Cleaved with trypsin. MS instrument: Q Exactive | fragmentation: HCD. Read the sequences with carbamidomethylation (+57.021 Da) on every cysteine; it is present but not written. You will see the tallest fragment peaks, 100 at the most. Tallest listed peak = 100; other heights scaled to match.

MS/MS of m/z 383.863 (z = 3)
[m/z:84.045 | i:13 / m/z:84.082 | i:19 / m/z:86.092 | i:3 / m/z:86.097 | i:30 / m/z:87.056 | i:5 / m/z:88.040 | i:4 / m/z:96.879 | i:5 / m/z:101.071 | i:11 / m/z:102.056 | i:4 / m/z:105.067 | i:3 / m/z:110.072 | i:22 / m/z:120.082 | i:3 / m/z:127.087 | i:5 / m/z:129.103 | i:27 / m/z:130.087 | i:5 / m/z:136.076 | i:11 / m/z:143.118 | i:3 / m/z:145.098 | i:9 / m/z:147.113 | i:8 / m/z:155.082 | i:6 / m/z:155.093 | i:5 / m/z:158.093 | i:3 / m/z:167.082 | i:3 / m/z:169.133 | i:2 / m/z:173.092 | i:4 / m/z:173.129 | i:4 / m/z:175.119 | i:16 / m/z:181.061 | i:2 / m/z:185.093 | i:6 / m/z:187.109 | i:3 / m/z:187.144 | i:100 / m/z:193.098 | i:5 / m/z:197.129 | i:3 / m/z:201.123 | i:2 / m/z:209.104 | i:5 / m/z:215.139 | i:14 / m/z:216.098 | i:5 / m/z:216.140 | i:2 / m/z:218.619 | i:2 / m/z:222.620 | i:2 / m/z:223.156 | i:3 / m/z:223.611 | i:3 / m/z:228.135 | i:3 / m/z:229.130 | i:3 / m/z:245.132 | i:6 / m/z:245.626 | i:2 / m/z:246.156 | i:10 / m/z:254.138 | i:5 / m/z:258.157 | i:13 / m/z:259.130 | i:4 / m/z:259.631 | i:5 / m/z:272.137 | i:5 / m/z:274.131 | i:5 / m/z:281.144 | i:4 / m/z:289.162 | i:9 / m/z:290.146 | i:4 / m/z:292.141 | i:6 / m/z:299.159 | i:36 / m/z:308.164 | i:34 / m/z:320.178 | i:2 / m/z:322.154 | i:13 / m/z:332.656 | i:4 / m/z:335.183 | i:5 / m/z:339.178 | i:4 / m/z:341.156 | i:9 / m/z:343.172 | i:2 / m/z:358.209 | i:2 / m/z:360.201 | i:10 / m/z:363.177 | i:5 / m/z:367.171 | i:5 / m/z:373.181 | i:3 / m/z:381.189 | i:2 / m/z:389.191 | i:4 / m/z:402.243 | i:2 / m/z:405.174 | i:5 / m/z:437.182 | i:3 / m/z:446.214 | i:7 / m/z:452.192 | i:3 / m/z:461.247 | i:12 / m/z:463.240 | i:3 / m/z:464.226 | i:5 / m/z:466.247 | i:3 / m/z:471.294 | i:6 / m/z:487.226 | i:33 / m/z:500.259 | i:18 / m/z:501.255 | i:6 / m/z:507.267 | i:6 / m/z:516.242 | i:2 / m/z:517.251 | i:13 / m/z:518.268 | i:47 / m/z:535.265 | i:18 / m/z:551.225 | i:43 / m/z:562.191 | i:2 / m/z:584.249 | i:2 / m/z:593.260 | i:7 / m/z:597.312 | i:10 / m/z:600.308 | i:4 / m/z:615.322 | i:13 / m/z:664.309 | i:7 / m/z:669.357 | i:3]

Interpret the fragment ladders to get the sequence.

The precursor's neutral mass is 1148.567 Da, given m/z 383.863 and charge 3+.

y ladder from the C-terminus, baseline water + proton = 19.018:
y1 175.119: +156.101 = R
y2 246.156: +71.037 = A
y3 360.201: +114.045 = N
y4 461.247: +101.046 = T
y5 518.268: +57.021 = G
y6 615.322: +97.054 = P
The gap from the last y ion to the whole peptide (MH+) is 534.25, which corresponds to a gap, left open

In the b series, reading runs from the N-terminus and begins at a proton (1.007):
b2 155.082: +154.075 = perhaps G + P (order unknown)
b3 292.141: +137.059 = H
b4 363.177: +71.036 = A
b5 464.226: +101.049 = T
b6 535.265: +71.039 = A

The steps fix [154.075]HATAPGTNAR, where a mass stands for residues that they leave open.

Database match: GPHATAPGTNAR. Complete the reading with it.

154.075 Da is GP, whose residues add up to 154.074.
Peptide mass: 1148.569 Da (calculated).

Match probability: 99%
Marked peaks: 175.119 [y1+]; 246.156 [y2+]; 360.201 [y3+]; 461.247 [y4+]; 518.268 [y5+]; 615.322 [y6+]; 308.164 [y6++]; 155.082 [b2+]; 292.141 [b3+]; 363.177 [b4+]; 464.226 [b5+]; 535.265 [b6+]; 158.093 [y1-NH3+]; 229.130 [y2-NH3+]; 343.172 [y3-NH3+]; 500.259 [y5-H2O+]; 597.312 [y6-H2O+]; 299.159 [y6-H2O++]; 274.131 [b3-H2O+]; 446.214 [b5-H2O+]; 223.611 [b5-H2O++]; 517.251 [b6-H2O+]; 259.130 [b6-H2O++]; 127.087 [a2+]; 335.183 [a4+]; 507.267 [a6+]; 381.189 [internal HATA]; 87.056 [imm(N)]; 110.072 [imm(H)]